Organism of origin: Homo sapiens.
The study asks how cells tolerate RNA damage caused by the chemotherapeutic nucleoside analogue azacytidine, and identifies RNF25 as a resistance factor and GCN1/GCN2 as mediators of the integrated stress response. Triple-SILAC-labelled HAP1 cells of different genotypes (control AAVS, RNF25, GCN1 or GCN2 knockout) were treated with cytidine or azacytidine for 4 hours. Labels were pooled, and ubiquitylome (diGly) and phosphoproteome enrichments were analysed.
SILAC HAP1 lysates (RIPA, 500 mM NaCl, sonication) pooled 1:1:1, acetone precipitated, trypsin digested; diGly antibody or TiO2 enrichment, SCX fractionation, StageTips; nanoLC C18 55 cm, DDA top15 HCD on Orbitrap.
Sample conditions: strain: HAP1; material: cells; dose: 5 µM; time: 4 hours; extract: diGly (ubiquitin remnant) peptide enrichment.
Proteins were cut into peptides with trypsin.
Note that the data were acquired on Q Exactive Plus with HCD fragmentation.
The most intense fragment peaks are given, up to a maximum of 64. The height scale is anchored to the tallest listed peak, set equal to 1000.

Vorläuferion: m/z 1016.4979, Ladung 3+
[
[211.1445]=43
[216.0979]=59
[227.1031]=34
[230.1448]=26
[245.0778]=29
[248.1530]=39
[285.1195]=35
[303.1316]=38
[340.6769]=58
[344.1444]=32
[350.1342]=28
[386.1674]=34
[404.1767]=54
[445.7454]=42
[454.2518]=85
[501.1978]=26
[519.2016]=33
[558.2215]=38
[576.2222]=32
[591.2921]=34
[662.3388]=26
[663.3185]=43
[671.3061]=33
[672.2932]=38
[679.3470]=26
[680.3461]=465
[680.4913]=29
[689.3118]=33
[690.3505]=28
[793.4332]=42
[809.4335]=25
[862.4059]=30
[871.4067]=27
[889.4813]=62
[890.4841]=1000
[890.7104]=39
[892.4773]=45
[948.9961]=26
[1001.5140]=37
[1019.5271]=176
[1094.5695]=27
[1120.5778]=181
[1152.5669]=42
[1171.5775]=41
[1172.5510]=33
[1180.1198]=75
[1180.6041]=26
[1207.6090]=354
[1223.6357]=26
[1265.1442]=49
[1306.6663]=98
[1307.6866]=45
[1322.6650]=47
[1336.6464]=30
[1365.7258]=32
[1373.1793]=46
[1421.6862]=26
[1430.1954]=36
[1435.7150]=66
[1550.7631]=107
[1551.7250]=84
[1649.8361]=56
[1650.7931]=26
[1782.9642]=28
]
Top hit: TSNTDGIDSFLDK(+4)VDEVSTEPIPESWR(+6)
Chance of being right: 0.99
Monoisotopic mass: 3046.4652 Da; Error: +2.2 ppm; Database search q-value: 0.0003; Protein: Long-chain fatty acid transport protein 2 (SLC27A2, O14975); Neutral mass: 3046.472 Da; Stretches of unproven order: T1-S2, D8-L11, D12-K13, P23-E24, S25-R27
Ions assigned: int(PI) (211.1445), int(NT) (216.0979), int(EP) (227.1031), int(DE) (245.0778), int(DK(+4)) (248.1530), b3-H2O (285.1195), b3 (303.1316), y5++ (340.6769), int(VDE) (344.1444), int(DSF) (350.1342), b4-H2O (386.1674), b4 (404.1767), y7++ (445.7454), y3 (454.2518), b5-H2O (501.1978), b5 (519.2016), b6-H2O (558.2215), b6 (576.2222), y5-H2O (662.3388), y5-NH3 (663.3185), b7-H2O (671.3061), b7-NH3 (672.2932), y5 (680.3461), b7 (689.3118), y6 (793.4332), b16-H2O++ (862.4059), b16++ (871.4067), y7 (890.4841), y16++ (948.9961), y8-H2O (1001.5140), y8 (1019.5271), y9 (1120.5778), y20-NH3++ (1171.5775), y10 (1207.6090), y22++ (1265.1442), y11 (1306.6663), y23++ (1322.6650), y24++ (1373.1793), y25-NH3++ (1421.6862), y25++ (1430.1954), y12 (1435.7150), y13 (1550.7631), y14 (1649.8361)